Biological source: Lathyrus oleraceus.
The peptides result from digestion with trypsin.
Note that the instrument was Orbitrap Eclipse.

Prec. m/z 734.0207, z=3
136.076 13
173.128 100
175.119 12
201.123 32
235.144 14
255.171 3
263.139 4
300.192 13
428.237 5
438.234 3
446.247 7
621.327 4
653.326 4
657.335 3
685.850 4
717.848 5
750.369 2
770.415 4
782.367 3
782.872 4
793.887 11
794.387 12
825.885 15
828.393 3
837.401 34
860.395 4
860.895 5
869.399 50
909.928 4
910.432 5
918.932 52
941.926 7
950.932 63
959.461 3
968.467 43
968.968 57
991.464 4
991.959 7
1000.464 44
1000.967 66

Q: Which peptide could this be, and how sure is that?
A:
#1 SIVYSSEEEEM(ox)ILLDRDR 0.99

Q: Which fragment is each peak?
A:
mz,ion
136.076,imm. Y
173.128,a2
175.119,y1
201.123,b2
235.144,int(VY-CO)
263.139,int(VY)
300.192,b3
428.237,y3-H2O
446.247,y3
621.327,y10-CH4SO 2+
653.326,y10 2+
657.335,y5-NH3
685.850,y11-CH4SO 2+
717.848,y11 2+
750.369,y12-CH4SO 2+
770.415,y6-NH3
782.367,y12 2+
782.872,y12 2+ 13C
793.887,y13-CH4SO 2+
794.387,y13-CH4SO 2+ 13C
825.885,y13 2+
837.401,y14-CH4SO 2+
860.395,y14-H2O 2+
860.895,y14-NH3 2+
869.399,y14 2+
918.932,y15-CH4SO 2+
941.926,y15-H2O 2+
950.932,y15 2+
968.467,y16-CH4SO 2+
968.968,y16-CH4SO 2+ 13C
991.464,y16-H2O 2+
991.959,y16-NH3 2+
1000.464,y16 2+
1000.967,y16 2+ 13C

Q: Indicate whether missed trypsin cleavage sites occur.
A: Total missed: 1 (after R16).

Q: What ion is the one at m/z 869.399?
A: You are looking at y14 2+ at m/z 869.399, which corresponds to the last 14 residues (SSEEEEMILLDRDR), charge 2+.

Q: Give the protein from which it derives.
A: Inactive ATP-dependent zinc metalloprotease FTSHI 5 (KIW84_063900, A0A9D4WB26, Pisum sativum), residues 382 to 399.